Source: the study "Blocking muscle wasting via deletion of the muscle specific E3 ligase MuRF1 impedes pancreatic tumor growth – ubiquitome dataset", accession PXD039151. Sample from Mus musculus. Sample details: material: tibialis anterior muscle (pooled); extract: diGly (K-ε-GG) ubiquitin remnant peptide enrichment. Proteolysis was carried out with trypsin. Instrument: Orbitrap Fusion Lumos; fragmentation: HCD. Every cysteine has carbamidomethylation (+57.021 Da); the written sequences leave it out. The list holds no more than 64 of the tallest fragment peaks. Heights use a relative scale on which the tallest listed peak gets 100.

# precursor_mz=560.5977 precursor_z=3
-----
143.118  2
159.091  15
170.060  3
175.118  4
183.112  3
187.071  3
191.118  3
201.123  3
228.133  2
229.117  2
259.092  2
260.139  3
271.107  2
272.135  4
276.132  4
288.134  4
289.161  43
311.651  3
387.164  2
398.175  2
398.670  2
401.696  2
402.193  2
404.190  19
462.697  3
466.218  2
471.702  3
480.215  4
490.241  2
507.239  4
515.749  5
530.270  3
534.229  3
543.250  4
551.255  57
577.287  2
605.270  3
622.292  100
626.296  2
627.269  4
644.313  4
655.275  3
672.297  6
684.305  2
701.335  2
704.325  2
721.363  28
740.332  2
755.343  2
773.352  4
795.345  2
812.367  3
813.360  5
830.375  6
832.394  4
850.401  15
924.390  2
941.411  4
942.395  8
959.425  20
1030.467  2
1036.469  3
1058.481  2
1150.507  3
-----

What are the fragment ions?
y5+ at 622.292 | y4+ at 551.255 | y2+ at 289.161 | y6+ at 721.363 | b7+ at 959.425 | y3+ at 404.190 | Imm-W at 159.091 | y7+ at 850.401 | b7-NH3+ at 942.395 | b6+ at 830.375 | y1+ at 175.118 | y2-NH3+ at 272.135 | b7++ at 480.215 | b7-H2O+ at 941.411 | b2+ at 288.134 | internal K(+114.04)NGE at 543.250 | y7-H2O+ at 832.394 | b4+ at 644.313 | y4++ at 276.132 | b7-NH3++ at 471.702 | internal GE at 187.071 | y9+ at 1036.469 | y10+ at 1150.507 | internal EV-CO at 201.123 | b3+ at 530.270 | y5++ at 311.651 | y5-NH3+ at 605.270 | a2+ at 260.139 | y4-NH3+ at 534.229 | b6-H2O+ at 812.367 | y3-NH3+ at 387.164 | b5-NH3+ at 684.305 | b8+ at 1058.481 | b5+ at 701.335 | internal EV at 229.117 | internal EE at 259.092 | b4-H2O+ at 626.296

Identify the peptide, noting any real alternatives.
WTK(+114.04)NGEEVAFDNR 99%